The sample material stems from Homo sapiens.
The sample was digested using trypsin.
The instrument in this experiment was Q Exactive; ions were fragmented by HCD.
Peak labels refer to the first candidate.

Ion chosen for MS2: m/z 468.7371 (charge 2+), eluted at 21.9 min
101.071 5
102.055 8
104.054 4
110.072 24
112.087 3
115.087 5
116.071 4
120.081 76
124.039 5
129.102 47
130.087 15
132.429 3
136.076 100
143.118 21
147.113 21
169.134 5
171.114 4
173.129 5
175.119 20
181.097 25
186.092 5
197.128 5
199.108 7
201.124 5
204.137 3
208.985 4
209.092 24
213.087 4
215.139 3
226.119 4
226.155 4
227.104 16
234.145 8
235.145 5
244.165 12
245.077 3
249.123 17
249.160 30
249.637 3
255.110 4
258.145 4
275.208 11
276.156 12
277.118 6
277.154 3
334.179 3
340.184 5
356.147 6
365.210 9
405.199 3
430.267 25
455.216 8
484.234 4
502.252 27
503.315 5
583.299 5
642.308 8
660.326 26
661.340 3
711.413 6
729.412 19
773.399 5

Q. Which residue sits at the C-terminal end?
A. Lysine [K].

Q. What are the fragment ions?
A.
- 147.113: y1 +K
- 276.156: y2 +E
- 405.199: y3 +E
- 502.252: y4 +P
- 660.326: y6 +GT
- 773.399: y7 +L
- 277.154: b2 +YL
- 334.179: b3 +G
- 129.102: y1-H2O
- 130.087: y1-NH3
- 258.145: y2-H2O
- 484.234: y4-H2O
- 642.308: y6-H2O
- 249.160: a2
- 356.147: int PEE
- 102.055: immonium E
- 136.076: immonium Y

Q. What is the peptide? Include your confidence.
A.
- YLGTPEEK [99%]